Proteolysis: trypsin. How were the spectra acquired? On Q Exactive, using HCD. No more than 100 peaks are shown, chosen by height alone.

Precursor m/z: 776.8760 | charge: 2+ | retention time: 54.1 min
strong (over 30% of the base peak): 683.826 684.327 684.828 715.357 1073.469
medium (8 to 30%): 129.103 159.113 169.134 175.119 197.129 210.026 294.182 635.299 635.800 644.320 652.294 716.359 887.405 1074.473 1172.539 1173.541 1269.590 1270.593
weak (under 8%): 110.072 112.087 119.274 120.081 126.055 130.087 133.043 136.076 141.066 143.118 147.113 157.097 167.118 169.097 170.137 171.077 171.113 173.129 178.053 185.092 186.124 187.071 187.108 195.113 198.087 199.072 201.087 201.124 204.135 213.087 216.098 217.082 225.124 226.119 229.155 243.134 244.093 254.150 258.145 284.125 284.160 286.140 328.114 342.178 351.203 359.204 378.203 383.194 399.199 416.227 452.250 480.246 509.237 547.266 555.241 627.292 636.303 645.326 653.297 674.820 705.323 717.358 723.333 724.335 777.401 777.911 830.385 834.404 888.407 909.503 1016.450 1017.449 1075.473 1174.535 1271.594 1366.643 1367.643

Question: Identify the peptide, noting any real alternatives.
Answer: SVPPVGEGDAPMGPSR
Certainty: confident

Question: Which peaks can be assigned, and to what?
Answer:
- 683.826: y14^2
- 684.327: y14^2 M+1
- 715.357: y7
- 1073.469: y11
- 684.828: y14^2 M+2
- 169.134: internal VP-28
- 1269.590: y13
- 644.320: y6
- 1074.473: y11 M+1
- 635.299: y13^2
- 887.405: y9
- 1172.539: y12
- 197.129: internal VP
- 635.800: y13^2 M+1
- 1270.593: y13 M+1
- 175.119: y1
- 716.359: y7 M+1
- 129.103: internal VG-28
- 294.182: internal VPP
- 159.113: a2
- 1173.541: y12 M+1
- 195.113: internal PP
- 1016.450: y10
- 1075.473: y11 M+2
- 888.407: y9 M+1
- 480.246: internal PPVGE
- 1271.594: y13 M+2
- 187.108: b2
- 416.227: y4
- 254.150: internal PVG
- 636.303: y13^2 M+2
- 383.194: internal PVGE
- 284.125: internal DAP
- 645.326: y6 M+1
- 1366.643: y14
- 351.203: internal PPVG
- 167.118: internal PP-28
- 830.385: y8
- 244.093: internal GEG
- 717.358: y7 M+2
- 342.178: y3-17
- 399.199: y4-17
- 627.292: y6-17
- 555.241: internal PVGEGD
- 1174.535: y12 M+2
- 284.160: b3
- 170.137: internal VP-28 M+1
- 359.204: y3
- 1367.643: y14 M+1
- 1017.449: y10 M+1
- 286.140: internal VGE
- 187.071: internal GE
- 157.097: internal VG
- 185.092: internal PS
- 547.266: y5
- 112.087: imm. R-17
- 169.097: b2-18
- 674.820: y14-18^2